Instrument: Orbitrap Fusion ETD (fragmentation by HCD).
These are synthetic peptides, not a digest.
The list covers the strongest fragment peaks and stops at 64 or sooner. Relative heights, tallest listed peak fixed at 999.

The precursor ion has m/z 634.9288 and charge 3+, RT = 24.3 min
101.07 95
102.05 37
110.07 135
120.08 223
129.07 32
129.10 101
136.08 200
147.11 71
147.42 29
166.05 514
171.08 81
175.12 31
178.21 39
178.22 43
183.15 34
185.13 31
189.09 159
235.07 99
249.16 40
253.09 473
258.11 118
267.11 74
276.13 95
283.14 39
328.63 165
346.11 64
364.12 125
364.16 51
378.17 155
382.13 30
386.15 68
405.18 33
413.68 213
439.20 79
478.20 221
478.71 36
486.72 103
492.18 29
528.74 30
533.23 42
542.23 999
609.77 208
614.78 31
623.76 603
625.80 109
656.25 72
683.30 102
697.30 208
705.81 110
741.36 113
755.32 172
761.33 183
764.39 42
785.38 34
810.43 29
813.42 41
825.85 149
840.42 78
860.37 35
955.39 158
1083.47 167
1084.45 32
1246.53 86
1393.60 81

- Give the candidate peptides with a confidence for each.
  1) HEHHDVAEQYFQESM[Oxidation] (confident)

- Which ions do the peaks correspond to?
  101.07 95 imm. Q
102.05 37 imm. E
110.07 135 imm. H
120.08 223 imm. F
129.07 32 none
129.10 101 none
136.08 200 imm. Y
147.11 71 none
147.42 29 none
166.05 514 y1
171.08 81 none
175.12 31 none
178.21 39 none
178.22 43 none
183.15 34 none
185.13 31 none
189.09 159 y2-CH4SO
235.07 99 y2-H2O
249.16 40 none
253.09 473 y2
258.11 118 int. EQ
267.11 74 b2
276.13 95 int. FQ
283.14 39 none
328.63 165 b5++
346.11 64 none
364.12 125 y3-H2O
364.16 51 none
378.17 155 b6++
382.13 30 y3
386.15 68 b3-H2O
405.18 33 int. FQE
413.68 213 b7++
439.20 79 int. QYF
478.20 221 b8++
478.71 36 none
486.72 103 none
492.18 29 y4-H2O
528.74 30 none
533.23 42 b9-H2O++
542.23 999 b9++
609.77 208 none
614.78 31 none
623.76 603 b10++
625.80 109 none
656.25 72 b5
683.30 102 none
697.30 208 b11++
705.81 110 none
741.36 113 none
755.32 172 b6
761.33 183 b12++
764.39 42 none
785.38 34 none
810.43 29 none
813.42 41 none
825.85 149 b13++
840.42 78 none
860.37 35 b14-H2O++
955.39 158 b8
1083.47 167 b9
1084.45 32 y9-CH4SO
1246.53 86 b10
1393.60 81 b11

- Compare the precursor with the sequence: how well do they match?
  Compared with the calculated m/z (634.9286), the error amounts to +0.4 ppm.

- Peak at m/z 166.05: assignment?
  The annotation at m/z 166.05 is y1, which stands for the last residue (M), charge 1+.

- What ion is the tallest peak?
  m/z 542.23 corresponds to b9++, i.e. the first 9 residues (HEHHDVAEQ), charge 2+.